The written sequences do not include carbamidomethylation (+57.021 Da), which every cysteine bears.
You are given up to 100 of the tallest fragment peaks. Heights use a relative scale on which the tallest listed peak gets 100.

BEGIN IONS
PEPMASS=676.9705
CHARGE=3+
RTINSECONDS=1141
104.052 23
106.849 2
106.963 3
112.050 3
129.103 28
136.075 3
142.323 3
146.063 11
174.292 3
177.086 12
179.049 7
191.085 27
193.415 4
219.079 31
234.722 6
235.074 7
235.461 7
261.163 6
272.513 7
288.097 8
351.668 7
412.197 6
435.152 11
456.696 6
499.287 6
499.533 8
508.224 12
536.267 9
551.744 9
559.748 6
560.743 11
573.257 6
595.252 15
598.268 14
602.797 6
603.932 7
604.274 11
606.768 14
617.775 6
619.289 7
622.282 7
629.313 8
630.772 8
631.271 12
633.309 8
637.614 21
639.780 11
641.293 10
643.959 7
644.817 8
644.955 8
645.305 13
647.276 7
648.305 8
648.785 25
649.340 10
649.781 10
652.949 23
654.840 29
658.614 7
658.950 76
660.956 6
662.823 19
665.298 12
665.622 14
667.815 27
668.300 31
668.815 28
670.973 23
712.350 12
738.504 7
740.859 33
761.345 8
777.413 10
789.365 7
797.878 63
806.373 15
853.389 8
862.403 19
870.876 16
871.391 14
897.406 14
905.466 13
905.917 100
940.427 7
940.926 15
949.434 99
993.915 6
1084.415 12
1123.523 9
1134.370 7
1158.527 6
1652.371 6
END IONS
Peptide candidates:
  MSSENGDSGMKGAQLSSGASK: secure
PTMs: none; Molecular formula: C78H133N25O34S2; Monoisotopic mass: 2027.8888 Da; Mass error: +0.4 ppm; Share of listed intensity explained: 44%; Measured neutral mass: 2027.890 Da; Stretches of unproven order: S8-K11, G12-A13, S16-K21
Peak annotations: imm. M at 104.05, y1-H2O at 129.10, a2 at 191.09, b2 at 219.08, b3-H2O at 288.10, b4 at 435.15, y6 at 536.27, y13-NH3 2+ at 602.80, y7 at 649.34, y14 2+ at 654.84, precursor-H2O 3+ at 670.97, y15 2+ at 712.35, y16 2+ at 740.86, y8 at 777.41, y17-NH3 2+ at 789.37, y17 2+ at 797.88, y18-H2O 2+ at 853.39, y18 2+ at 862.40, y19-NH3 2+ at 897.41, y10 at 905.47, y19 2+ at 905.92, y20-H2O 2+ at 940.43, y20-NH3 2+ at 940.93, y20 2+ at 949.43

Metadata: Tandem mass spectra were obtained by HCD. The peptides are synthetic standards.